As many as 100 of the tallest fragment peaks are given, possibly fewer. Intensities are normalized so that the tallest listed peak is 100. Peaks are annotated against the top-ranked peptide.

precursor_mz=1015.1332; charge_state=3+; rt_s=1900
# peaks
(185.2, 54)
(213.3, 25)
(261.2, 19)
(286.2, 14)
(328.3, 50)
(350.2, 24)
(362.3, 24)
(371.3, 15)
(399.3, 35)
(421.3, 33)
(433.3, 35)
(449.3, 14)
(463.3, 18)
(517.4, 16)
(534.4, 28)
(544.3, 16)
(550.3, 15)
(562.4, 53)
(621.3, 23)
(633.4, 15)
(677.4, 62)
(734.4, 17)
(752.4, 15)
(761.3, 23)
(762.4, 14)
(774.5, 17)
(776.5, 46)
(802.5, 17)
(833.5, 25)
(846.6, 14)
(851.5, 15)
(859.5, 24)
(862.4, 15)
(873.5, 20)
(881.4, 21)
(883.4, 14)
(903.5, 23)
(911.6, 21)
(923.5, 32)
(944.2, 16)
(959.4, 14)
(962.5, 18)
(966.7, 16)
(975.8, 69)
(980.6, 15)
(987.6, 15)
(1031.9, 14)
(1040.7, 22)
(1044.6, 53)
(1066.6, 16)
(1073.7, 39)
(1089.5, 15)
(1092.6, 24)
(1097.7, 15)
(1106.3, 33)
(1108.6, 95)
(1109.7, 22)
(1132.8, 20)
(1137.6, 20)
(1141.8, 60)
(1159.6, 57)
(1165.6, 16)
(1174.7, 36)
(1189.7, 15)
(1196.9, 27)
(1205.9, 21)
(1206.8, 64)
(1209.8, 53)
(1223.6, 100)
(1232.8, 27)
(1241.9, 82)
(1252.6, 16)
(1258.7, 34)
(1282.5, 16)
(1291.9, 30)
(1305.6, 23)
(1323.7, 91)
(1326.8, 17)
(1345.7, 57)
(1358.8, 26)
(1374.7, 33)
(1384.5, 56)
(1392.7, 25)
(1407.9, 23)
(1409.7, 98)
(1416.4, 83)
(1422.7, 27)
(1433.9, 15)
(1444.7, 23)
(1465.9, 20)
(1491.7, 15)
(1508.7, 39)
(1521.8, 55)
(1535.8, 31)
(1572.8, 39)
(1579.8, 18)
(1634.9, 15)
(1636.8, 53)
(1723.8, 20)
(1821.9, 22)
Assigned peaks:
261.2: y2
362.3: y3
433.3: y4
677.4: y6
776.5: y7
923.5: y8
1108.6: y10
1223.6: y11
1409.7: y13
1508.7: y14
1579.8: y15
1636.8: y16
1821.9: y18
911.6: y18++
1040.7: y20++
1106.3: y21++
1141.8: y22++
1358.8: y26++
1416.4: y27++
1465.9: y28++
213.3: b2
328.3: b3
399.3: b4
633.4: b6
833.5: b8
1535.8: b15
1634.9: b16
1305.6: y12-NH3
1491.7: y14-NH3
1132.8: y22-H2O++
185.2: a2
371.3: a4
534.4: a5
734.4: a7
544.3: b5-H2O or y5-H2O
562.4: y5 or b5
1232.8: b24-H2O++ or y24-H2O++
1241.9: y24++ or b24++
1407.9: b13 or y27-NH3++
1109.7: y10 isotope
What it could be:
- IVDAYAEAMEEGKGAVSVDGQM[+15.9949]VDEATNK (very strong, 99%)
Modified residues: oxidation on M22 | Theoretical neutral mass: 3042.3798 Da | Error: -0.7 ppm | Bonds covered: 21 of 28 | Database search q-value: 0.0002 | Neutral mass: 3042.378 Da | Order not shown by the fragments: Y5-A6, G12-K13, S17-V18, G20-Q21, D24-E25, N28-K29

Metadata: The sample: run type: fraction series; organism: Candidatus Nanohaloarchaeum antarcticus with Halorubrum lacusprofundi (enrichment co-culture); material: cells (whole cell protein extract); extract: SDS-PAGE gel slice, in-gel trypsin digest; fraction: gel slice below 52 kDa. Protein cleavage by trypsin. Measured on Orbitrap Fusion Lumos. Expect fragment mass errors of up to 0.5 m/z.